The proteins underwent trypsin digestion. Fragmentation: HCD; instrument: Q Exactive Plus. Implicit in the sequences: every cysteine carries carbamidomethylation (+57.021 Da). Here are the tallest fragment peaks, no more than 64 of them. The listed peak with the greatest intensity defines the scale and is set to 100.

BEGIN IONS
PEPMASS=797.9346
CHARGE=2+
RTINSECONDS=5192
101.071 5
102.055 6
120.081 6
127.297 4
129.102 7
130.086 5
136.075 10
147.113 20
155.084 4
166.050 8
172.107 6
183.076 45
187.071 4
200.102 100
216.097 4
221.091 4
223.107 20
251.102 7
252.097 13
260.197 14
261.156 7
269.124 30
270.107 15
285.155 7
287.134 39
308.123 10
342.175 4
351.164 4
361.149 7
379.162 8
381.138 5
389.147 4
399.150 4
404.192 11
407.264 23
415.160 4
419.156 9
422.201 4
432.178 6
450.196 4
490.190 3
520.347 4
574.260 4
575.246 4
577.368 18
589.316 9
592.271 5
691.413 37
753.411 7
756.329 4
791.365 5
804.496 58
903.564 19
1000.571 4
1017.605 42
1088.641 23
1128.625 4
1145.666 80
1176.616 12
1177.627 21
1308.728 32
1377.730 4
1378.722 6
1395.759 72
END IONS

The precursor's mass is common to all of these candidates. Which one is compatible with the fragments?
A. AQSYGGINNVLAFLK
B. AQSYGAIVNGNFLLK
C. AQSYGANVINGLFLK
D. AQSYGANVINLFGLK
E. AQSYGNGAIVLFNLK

It is C, AQSYGANVINGLFLK. A count of matched b and y ions gives 12 for A, 12 for B, 17 for C, 15 for D and 9 for E.

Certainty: very high, 99%
Fragment matches:
* 101.071 = immonium Q
* 120.081 = immonium F
* 129.102 = y1-H2O
* 130.086 = y1-NH3
* 136.075 = immonium Y
* 147.113 = y1
* 172.107 = a2
* 183.076 = b2-NH3
* 200.102 = b2
* 216.097 = int QS
* 221.091 = int YG
* 223.107 = int SY-CO
* 251.102 = int SY
* 260.197 = y2
* 269.124 = b3-H2O
* 270.107 = b3-NH3
* 285.155 = int ANV
* 287.134 = b3
* 308.123 = int SYG
* 342.175 = int GANV
* 361.149 = int QSY-H2O
* 379.162 = int QSY
* 407.264 = y3
* 422.201 = a4
* 450.196 = b4
* 490.190 = b5-NH3
* 520.347 = y4
* 577.368 = y5
* 691.413 = y6
* 753.411 = y14-H2O 2+
* 791.365 = b8
* 804.496 = y7
* 903.564 = y8
* 1000.571 = y9-NH3
* 1017.605 = y9
* 1088.641 = y10
* 1145.666 = y11
* 1308.728 = y12
* 1378.722 = y13-NH3
* 1395.759 = y13